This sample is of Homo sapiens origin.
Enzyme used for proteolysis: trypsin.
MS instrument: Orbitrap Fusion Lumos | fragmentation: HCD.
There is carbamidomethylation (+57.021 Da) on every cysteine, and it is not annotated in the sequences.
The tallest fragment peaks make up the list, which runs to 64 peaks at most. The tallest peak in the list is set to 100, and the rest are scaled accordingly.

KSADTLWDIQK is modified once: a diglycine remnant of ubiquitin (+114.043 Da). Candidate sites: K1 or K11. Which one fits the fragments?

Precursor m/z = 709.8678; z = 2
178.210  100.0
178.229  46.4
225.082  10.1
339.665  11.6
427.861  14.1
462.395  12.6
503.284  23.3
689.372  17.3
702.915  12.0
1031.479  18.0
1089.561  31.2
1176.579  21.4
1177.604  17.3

Localized to K1: K(gg)SADTLWDIQK. y(4) at 503.284, y(9) at 1089.561 and y(10) at 1176.579: consistent with K1, not with K11.

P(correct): 99%
Assignments:
ion	m/z
y(9)	1089.561
y(4)	503.284
y(10)	1176.579
b(8)	1031.479
y(5)	689.372